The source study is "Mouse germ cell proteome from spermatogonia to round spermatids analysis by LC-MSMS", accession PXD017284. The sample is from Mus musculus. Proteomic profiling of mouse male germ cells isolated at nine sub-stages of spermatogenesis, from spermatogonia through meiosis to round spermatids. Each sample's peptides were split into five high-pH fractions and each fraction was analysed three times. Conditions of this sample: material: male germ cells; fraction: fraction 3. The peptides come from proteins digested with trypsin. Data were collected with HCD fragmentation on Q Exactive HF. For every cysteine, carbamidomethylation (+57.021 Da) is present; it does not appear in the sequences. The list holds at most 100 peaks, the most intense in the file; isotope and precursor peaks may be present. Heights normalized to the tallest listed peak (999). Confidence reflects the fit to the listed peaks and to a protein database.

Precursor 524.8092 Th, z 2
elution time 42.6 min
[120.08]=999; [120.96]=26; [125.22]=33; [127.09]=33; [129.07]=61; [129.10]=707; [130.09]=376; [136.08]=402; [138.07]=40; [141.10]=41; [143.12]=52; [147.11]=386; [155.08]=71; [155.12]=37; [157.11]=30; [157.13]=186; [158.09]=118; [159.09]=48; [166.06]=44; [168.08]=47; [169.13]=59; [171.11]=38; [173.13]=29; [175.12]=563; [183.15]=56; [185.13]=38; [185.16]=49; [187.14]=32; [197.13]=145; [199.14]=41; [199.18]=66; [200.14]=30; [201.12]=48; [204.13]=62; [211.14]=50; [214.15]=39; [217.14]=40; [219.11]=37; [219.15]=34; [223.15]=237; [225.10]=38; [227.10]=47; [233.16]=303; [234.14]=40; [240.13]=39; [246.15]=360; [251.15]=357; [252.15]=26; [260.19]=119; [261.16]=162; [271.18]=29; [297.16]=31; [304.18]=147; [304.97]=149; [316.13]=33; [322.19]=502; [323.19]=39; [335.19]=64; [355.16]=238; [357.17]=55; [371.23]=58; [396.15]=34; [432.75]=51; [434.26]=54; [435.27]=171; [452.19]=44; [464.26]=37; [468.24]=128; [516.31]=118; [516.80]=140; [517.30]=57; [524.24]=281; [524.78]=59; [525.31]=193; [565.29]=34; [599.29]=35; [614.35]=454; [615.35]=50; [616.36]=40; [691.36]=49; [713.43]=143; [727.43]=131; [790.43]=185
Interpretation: AIHLPEQLK
Est. probability: 0.95
Alternatives: nothing close
Chemical formula: C48H81N13O13
Theoretical neutral mass: 1047.6077 Da
Matched intensity: 36%
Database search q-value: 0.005
Residues whose order the peaks leave open: A1-I2, P5-Q7
Peak assignments:
y1-18 129.10
y1-17 130.09
y1 147.11
a2 157.13
b2 185.13
y2 260.19
b3-18 304.18
b3 322.19
b3 isotope 323.19
internal PEQ 355.16
y3-17 371.23
y7^2 432.75
b4 435.27
internal LPEQ 468.24
y5 614.35
y5 isotope 615.35
y5 2nd isotope 616.36
y6 727.43